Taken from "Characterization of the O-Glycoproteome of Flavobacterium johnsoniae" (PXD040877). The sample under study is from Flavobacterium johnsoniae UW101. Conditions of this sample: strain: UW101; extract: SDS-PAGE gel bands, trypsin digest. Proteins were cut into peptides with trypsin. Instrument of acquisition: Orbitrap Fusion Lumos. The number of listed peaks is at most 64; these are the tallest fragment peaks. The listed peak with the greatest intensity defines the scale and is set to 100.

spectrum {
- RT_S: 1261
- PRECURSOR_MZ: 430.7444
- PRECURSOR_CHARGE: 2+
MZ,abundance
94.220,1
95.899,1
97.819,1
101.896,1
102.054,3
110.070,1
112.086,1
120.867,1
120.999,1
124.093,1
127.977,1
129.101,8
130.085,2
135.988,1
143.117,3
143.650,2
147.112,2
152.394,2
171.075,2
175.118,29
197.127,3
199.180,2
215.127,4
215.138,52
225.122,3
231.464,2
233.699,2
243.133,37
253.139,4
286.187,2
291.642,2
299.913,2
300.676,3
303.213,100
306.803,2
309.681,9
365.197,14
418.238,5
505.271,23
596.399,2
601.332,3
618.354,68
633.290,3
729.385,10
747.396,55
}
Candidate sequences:
  IELSDKR - 99%
Mods: none
Chemical formula: C36H65N11O13
Calculated mass: 859.4763 Da
Intensity explained: 88%
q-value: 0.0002
Protein's organism: Flavobacterium johnsoniae
Measured neutral mass: 859.474 Da
Annotation: 102.05 E immonium, 112.09 R-NH3 immonium, 175.12 y1, 215.14 a2, 225.12 b2-H2O, 243.13 b2, 253.14 y4 2+, 286.19 y2-NH3, 300.68 y5-H2O 2+, 303.21 y2, 309.68 y5 2+, 365.20 y6-H2O 2+, 418.24 y3, 505.27 y4, 601.33 y5-NH3, 618.35 y5, 729.39 y6-H2O, 747.40 y6